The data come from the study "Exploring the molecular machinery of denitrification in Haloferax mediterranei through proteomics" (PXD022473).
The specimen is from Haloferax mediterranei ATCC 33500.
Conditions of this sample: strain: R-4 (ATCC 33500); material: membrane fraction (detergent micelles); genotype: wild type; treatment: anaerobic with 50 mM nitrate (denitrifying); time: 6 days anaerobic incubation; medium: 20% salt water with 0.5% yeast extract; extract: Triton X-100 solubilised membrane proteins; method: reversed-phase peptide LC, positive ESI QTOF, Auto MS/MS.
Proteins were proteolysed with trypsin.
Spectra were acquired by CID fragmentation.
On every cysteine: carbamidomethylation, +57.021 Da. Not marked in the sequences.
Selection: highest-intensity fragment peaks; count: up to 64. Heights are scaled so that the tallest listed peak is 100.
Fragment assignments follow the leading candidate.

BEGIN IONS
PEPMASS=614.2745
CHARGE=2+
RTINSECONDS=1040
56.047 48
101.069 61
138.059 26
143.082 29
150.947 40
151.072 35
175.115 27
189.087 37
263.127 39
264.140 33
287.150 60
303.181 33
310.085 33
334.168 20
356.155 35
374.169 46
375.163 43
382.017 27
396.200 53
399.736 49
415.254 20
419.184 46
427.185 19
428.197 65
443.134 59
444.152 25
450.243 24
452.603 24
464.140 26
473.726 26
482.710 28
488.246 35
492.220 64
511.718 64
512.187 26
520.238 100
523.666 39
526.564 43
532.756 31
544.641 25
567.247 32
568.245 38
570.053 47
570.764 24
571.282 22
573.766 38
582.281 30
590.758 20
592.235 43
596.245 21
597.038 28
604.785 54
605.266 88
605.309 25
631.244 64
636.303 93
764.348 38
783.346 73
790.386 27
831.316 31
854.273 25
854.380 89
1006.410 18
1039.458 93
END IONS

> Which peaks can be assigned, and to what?
303.181  y2
450.243  y3
636.303  y5
783.346  y6
854.380  y7
1039.458  y9
520.238  y9(2+)
570.764  y10(2+)
189.087  b2
374.169  b4
592.235  b6
790.386  y7-CH4SO
419.184  y7-NH3(2+)
482.710  y8-H2O(2+)
511.718  y9-NH3(2+)
356.155  b4-H2O
631.244  b7-H2O
605.266  parent-H2O(2+)

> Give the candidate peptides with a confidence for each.
STGQAM(+15.99)GEFQR
ID confidence: 0.99

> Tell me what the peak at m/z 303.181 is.
m/z 303.181 represents y2, namely the last 2 residues (QR), charge 1+.

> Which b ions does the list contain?
b2, b4 and b6.

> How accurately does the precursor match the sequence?
Compared with the calculated m/z (614.2748), the error amounts to -0.4 ppm.